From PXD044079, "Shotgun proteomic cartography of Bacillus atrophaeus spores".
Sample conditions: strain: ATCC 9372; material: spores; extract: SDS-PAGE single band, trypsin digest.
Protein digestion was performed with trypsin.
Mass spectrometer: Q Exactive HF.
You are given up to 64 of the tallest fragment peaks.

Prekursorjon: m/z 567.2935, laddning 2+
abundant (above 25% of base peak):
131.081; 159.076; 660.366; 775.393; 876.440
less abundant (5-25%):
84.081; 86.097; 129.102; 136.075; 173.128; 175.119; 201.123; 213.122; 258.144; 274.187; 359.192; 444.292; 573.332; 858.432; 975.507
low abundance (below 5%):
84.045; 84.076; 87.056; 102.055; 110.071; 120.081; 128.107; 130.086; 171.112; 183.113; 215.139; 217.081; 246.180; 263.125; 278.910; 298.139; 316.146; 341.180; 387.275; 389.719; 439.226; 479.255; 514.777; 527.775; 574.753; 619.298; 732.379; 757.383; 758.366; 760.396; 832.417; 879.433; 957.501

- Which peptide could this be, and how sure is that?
  SAVTDSEGIVR (confident, 99%)

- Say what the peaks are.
  84.045,imm(E-18)
86.097,imm(L/I)
102.055,imm(E)
131.081,a2
159.076,b2
171.112,int(AV)
173.128,int(VT-28)
175.119,y1
183.113,int(VT-18)
201.123,int(VT)
217.081,int(TD)
258.144,b3
274.187,y2
341.180,b4-18
359.192,b4
444.292,y4
479.255,y9-18(2+)
573.332,y5
660.366,y6
757.383,y7-18
758.366,y7-17
775.393,y7
858.432,y8-18
876.440,y8
957.501,y9-18
975.507,y9

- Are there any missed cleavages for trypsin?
  It has none.